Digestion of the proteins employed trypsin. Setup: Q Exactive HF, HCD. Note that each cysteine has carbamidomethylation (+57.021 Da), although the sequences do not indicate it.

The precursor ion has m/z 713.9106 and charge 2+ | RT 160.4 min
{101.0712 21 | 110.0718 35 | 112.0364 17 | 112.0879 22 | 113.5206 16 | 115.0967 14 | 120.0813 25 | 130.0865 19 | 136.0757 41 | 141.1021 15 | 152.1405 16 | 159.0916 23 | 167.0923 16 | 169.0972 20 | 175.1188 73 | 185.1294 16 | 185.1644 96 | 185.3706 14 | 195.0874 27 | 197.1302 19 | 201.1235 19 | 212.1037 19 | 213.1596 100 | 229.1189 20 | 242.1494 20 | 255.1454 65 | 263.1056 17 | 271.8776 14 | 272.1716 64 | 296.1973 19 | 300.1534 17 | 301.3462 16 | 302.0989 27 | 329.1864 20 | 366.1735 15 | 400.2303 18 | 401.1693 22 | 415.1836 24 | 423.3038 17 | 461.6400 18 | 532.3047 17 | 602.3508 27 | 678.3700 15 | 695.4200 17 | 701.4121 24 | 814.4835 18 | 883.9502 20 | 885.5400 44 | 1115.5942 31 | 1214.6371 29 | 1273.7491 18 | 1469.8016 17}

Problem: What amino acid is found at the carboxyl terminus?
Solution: Arginine (R)

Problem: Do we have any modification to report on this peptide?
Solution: No modification to report.

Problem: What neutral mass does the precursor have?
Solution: 1425.807 Da, calculated as (m/z − 1.00728) × 2.

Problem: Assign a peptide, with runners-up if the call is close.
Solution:
  VLVDDALVAGWIR (prob. 0.99)

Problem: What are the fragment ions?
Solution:
175.1188	y1
602.3508	y5
701.4121	y6
814.4835	y7
885.5400	y8
1115.5942	y10
1214.6371	y11
213.1596	b2
185.1644	a2
300.1534	int(DAL)
302.0989	int(DDA)
401.1693	int(VDDA)
415.1836	int(DDAL)
112.0879	immonium R-NH3
159.0916	immonium W

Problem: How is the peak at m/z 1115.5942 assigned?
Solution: The ion observed at m/z 1115.5942 is y10. It represents the last 10 residues (DDALVAGWIR), charge 1+.

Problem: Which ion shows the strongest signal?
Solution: m/z 213.1596 is assigned as b2, that is, the first 2 residues (VL), charge 1+.